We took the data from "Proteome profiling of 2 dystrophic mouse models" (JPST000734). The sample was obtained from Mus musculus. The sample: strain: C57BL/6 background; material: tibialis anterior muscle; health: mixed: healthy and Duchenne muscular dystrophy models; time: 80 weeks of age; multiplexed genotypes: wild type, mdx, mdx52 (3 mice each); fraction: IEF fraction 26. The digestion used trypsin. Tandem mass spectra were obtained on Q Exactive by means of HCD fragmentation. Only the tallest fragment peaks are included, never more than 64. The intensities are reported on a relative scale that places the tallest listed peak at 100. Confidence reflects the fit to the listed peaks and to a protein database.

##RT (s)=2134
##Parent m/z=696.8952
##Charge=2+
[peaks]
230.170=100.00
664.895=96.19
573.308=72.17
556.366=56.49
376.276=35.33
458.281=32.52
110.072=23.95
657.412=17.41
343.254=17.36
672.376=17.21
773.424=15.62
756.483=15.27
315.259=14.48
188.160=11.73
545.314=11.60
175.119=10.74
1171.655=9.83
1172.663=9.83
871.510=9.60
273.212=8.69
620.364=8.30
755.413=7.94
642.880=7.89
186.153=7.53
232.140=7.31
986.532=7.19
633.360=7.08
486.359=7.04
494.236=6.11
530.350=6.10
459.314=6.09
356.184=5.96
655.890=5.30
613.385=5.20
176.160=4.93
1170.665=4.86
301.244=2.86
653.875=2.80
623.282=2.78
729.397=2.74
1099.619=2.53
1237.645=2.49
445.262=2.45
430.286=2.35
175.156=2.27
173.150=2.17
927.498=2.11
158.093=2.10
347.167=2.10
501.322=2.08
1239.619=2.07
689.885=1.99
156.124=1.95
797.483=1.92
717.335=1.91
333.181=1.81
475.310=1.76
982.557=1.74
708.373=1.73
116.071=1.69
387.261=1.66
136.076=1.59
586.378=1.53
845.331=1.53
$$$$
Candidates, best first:
- [TMT6plex]-IDDVTPM[Oxidation]K[TMT6plex] (98%)
Elemental formula: C55[13C]8H107N11[15N]2O19S
Explained intensity: 72%
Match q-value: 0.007
From protein: Kinase suppressor of Ras 1 (Ksr1, Q61097)
Fragment assignments:
ion	m/z
tag ion	230.170
a1	315.259
b1	343.254
y1	376.276
a2	430.286
b2	458.281
y2-CH4SO	459.314
a3	545.314
y3-CH4SO	556.366
b3	573.308
y3	620.364
y4-CH4SO	657.412
parent-CH4SO++	664.895
b4	672.376
b5-H2O	755.413
y5-CH4SO	756.483
b5	773.424
y6-CH4SO	871.510
y7-CH4SO	986.532